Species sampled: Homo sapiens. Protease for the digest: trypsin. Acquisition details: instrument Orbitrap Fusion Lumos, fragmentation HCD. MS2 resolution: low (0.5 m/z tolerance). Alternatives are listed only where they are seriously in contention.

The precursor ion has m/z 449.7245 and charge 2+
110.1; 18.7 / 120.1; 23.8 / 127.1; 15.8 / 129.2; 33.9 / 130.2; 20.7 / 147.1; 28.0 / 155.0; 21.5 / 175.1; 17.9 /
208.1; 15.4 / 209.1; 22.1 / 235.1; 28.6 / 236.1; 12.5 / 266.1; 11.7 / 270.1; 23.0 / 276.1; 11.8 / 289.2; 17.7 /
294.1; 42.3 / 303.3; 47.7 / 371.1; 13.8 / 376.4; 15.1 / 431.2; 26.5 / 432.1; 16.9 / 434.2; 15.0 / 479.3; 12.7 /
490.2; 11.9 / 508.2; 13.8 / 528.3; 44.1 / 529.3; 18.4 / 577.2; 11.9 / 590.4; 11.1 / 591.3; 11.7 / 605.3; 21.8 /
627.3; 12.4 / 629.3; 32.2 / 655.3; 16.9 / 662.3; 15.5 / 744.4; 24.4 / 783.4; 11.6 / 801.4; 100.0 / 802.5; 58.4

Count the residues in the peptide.
The peptide has 8 residues.

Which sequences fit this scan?
PGDTPHFK [0.99]

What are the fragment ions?
801.4 y7
802.5 y7 M+1
303.3 b6 2+
528.3 y4
294.1 y2
129.2 y1-H2O
629.3 y5
147.1 y1
431.2 y3
744.4 y6
120.1 F immonium
270.1 b3
605.3 b6
155.0 b2
110.1 H immonium
529.3 y4 M+1
127.1 a2
371.1 b4
577.2 a6
276.1 y2-H2O

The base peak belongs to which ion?
The ion y7 gives the peak at m/z 801.4; it corresponds to the last 7 residues (GDTPHFK), charge 1+.

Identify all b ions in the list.
b2, b3, b4 and b6.